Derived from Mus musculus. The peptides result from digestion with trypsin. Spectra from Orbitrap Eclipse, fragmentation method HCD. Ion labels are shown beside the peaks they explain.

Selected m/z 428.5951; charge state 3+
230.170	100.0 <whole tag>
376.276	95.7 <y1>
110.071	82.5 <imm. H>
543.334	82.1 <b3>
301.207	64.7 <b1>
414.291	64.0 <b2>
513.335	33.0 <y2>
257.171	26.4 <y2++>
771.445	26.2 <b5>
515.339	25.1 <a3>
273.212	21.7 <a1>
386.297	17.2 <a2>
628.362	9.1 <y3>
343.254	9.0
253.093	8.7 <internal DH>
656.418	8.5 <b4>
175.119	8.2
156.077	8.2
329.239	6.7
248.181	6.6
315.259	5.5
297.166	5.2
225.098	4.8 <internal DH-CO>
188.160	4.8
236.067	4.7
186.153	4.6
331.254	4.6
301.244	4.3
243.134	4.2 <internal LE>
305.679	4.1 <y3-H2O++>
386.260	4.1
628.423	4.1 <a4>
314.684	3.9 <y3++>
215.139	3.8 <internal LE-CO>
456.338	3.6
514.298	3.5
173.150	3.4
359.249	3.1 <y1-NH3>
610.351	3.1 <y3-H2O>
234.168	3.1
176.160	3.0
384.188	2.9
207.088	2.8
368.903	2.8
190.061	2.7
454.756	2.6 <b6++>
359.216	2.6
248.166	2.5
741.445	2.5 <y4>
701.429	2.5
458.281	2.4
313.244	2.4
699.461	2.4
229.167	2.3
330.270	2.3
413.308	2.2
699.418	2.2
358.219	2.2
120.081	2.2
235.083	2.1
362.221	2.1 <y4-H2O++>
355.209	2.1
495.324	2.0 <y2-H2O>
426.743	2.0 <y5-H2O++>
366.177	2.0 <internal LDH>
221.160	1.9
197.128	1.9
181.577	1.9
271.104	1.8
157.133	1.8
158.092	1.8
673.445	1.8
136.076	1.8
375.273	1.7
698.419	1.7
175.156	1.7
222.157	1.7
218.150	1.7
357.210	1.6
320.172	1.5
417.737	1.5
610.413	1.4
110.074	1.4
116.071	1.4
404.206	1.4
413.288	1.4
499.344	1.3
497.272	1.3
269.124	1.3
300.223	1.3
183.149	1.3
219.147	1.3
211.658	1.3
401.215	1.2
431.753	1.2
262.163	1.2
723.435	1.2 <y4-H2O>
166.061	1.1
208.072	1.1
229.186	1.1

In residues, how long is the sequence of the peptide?
7 residues.

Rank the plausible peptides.
[TMT6plex]-ALELDHK[TMT6plex]
Assignment confidence: 99%

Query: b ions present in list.
b1, b2, b3, b4, b5 and b6.